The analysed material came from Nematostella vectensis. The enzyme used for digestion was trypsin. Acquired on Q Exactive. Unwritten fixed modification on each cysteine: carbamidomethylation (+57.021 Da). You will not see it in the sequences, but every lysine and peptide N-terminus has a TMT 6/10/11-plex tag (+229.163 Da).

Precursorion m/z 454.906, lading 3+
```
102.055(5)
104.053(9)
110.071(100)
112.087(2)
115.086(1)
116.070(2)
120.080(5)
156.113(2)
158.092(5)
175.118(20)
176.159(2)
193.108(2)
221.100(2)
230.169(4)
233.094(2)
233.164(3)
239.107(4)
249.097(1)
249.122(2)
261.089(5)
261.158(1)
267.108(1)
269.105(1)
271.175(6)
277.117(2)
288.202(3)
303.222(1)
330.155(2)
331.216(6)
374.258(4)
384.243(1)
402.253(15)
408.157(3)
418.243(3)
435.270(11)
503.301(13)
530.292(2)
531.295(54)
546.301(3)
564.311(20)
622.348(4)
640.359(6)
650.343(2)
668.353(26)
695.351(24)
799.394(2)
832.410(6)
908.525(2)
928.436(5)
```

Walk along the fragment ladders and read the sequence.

The 3+ precursor ion, m/z 454.906, has neutral mass 1361.696 Da.

The y ladder begins at 19.018 (water plus a proton) and is read from the C-terminus:
y1 175.118: +156.100 = R
y2 288.202: +113.084 = L/I
y3 435.270: +147.068 = F
y4 564.311: +129.041 = E
y5 695.351: +131.040 = M
y6 832.410: +137.059 = H
The whole peptide (MH+) lies 530.29 above the last y ion, matching an unread stretch

The b ions, taken from the N-terminus, build up from a proton (1.007):
b1 331.216: +330.209 = T with the terminal +229.16
b2 402.253: +71.037 = A
b3 531.295: +129.042 = E
b4 668.353: +137.058 = H
b5 799.394: +131.041 = M
b6 928.436: +129.042 = E
From the last b ion to the whole peptide (MH+ - H2O): 416.26 = an unread stretch

Result: TAEHMEFLR, 1361.696 Da (calculated). Caveat: nothing in these steps tells L from I.

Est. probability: 99%
Fragment ions: 175.118 = y1+, 288.202 = y2+, 435.270 = y3+, 564.311 = y4+, 695.351 = y5+, 832.410 = y6+, 331.216 = b1+, 402.253 = b2+, 531.295 = b3+, 668.353 = b4+, 799.394 = b5+, 928.436 = b6+, 158.092 = y1-NH3+, 271.175 = y2-NH3+, 418.243 = y3-NH3+, 546.301 = y4-H2O+, 384.243 = b2-H2O+, 650.343 = b4-H2O+, 303.222 = a1+, 374.258 = a2+, 503.301 = a3+, 640.359 = a4+, 233.094 = int ME-CO, 233.164 = int FL-CO, 249.097 = int EH-H2O, 249.122 = int EF-CO, 261.089 = int ME, 261.158 = int FL, 267.108 = int EH, 269.105 = int HM, 277.117 = int EF, 408.157 = int MEF, 102.055 = imm E, 104.053 = imm M, 110.071 = imm H, 112.087 = imm R-NH3, 120.080 = imm F, 230.169 = intact tag